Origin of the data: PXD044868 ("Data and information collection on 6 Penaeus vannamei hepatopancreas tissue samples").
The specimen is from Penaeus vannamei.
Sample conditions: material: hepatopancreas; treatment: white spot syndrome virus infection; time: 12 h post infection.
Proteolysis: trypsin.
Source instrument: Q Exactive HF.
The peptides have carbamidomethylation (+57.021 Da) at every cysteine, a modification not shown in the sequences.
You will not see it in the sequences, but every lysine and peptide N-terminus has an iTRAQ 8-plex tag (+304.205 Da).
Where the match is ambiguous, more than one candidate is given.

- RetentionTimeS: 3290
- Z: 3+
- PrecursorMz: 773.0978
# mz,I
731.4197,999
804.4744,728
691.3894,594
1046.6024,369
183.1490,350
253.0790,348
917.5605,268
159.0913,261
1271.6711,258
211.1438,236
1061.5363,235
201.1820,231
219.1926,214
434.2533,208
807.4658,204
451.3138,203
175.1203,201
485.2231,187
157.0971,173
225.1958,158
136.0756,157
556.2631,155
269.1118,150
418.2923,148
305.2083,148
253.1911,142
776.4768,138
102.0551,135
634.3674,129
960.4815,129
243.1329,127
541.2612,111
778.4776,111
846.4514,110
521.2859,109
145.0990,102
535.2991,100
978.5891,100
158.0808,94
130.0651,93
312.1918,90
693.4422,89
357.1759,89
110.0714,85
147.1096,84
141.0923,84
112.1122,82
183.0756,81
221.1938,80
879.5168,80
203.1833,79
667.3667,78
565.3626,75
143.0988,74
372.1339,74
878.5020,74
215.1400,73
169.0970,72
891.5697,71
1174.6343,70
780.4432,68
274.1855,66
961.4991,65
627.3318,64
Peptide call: ESLGLLEPLTNDPVNFVR (confident)
Elemental formula: C97[13C]7H169N26[15N]O32 | Calculated monoisotopic mass: 2316.2632 Da | Error: +3.6 ppm | Share of listed intensity explained: 55% | Bonds covered: 15 of 17 | Stretches of unproven order: P13-V14, N15-F16
Fragment ions: 175.1203: y1, 274.1855: y2, 535.2991: y4, 731.4197: y6, 846.4514: y7, 960.4815: y8, 1061.5363: y9, 1174.6343: y10, 1271.6711: y11, 434.2533: b1, 521.2859: b2, 634.3674: b3, 691.3894: b4, 804.4744: b5, 917.5605: b6, 1046.6024: b7, 627.3318: y11-H2O²⁺, 776.4768: a5, 183.1490: PL-CO internal, 211.1438: PL internal, 215.1400: LT internal, 243.1329: LE internal, 312.1918: PLT internal, 541.2612: PLTND internal, 102.0551: E immonium